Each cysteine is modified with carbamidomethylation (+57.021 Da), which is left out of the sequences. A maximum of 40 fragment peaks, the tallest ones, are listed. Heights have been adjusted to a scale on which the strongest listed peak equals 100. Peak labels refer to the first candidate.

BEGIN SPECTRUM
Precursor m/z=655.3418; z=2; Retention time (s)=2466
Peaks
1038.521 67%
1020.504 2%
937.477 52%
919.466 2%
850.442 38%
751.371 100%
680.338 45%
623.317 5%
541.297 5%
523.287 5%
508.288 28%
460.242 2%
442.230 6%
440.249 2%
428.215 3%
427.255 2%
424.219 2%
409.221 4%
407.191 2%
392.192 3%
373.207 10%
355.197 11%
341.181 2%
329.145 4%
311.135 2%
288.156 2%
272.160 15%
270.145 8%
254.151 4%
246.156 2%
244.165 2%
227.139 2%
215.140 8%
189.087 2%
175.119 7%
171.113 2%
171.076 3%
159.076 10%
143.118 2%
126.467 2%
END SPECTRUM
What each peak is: 175.119 [y(1) +R] | 246.156 [y(2) +A] | 409.221 [y(3) +Y] | 508.288 [y(4) +V] | 623.317 [y(5) +D] | 680.338 [y(6) +G] | 751.371 [y(7) +A] | 850.442 [y(8) +V] | 937.477 [y(9) +S] | 1038.521 [y(10) +T] | 159.076 [b(2) +TG] | 272.160 [b(3) +I] | 373.207 [b(4) +T] | 460.242 [b(5) +S] | 392.192 [y(3)-NH3] | 919.466 [y(9)-H2O] | 1020.504 [y(10)-H2O] | 254.151 [b(3)-H2O] | 355.197 [b(4)-H2O] | 442.230 [b(5)-H2O] | 541.297 [b(6)-H2O] | 244.165 [a(3)] | 143.118 [int. GI-CO] | 171.076 [int. TS-H2O] | 171.113 [int. GI] | 189.087 [int. TS] | 215.140 [int. IT] | 270.145 [int. TSV-H2O] | 288.156 [int. TSV]
Interpretation: TGITSVAGDVYAR, probability 99%
PTMs: none
Monoisotopic mass: 1308.6674 Da
Error: +1.3 ppm
Backbone bonds with an ion: 11 of 12
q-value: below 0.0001
Protein match: Uncharacterized protein (SMACR_07603, A0A8S8ZY62)
Position in protein: 274-286
Observed mass: 1308.669 Da
Order not fixed by the main ion series: T1-G2

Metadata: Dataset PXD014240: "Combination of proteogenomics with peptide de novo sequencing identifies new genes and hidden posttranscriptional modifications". The specimen is from Sordaria macrospora. Recorded for this sample: strain: R19027 (wild type); genotype: wild type; genome: PRJNA391581; material: mycelium; time: 7 days; medium: BMM liquid medium; method: trypsin digestion, pH 8. For digestion, trypsin was used.